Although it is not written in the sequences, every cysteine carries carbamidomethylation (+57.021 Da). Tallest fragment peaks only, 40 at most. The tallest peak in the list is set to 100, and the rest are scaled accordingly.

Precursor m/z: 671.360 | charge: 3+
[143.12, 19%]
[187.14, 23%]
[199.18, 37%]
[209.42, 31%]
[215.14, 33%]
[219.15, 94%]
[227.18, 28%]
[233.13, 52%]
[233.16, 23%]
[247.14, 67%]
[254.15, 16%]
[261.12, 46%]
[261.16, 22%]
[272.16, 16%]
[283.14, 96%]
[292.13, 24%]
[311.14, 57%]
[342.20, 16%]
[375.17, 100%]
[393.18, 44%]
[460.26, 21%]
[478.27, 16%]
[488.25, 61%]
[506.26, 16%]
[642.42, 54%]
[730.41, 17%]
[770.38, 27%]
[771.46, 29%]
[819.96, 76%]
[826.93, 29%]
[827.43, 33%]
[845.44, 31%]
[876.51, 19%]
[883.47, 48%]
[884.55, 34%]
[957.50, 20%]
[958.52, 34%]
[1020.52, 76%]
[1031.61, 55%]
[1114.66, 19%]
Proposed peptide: VFLLDFEKPLYELEEK
Certainty: very likely, 90%
Mods: none; Chemical formula: C97H146N18O28; Intensity explained: 25%; Cleavages seen: 4 of 15; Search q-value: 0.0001; Protein match: Acetyl-coenzyme A carboxylase carboxyl transferase subunit alpha (accA, P74638); Measured neutral mass: 2011.058 Da; Order taken from the database: V1-F2, D5-K8, P9-K16
What each peak is: a2 219.15; b2 247.14; int(LLD) 342.20; y12++ 770.38; y13++ 826.93; y13++ isotope 827.43; y14++ 883.47; y8 1020.52
Likely interfering peptide: FYFLEPTILAK (2+, m/z 671.38): b2 311.14; y6 642.42; y7 771.46; y8 884.55; y9 1031.61

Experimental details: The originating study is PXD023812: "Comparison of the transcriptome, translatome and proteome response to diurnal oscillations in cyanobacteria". Source organism: Synechocystis sp. PCC 6803 substr. GT-I. Sample conditions: strain: PCC 6803 substrain GT-I; material: cells; medium: BG-11; setting: turbidostat photobioreactor, artificial day-night light regime, 7% CO2. The proteins were cleaved with trypsin. Instrument used: Q Exactive HF. Fragmentation used: HCD.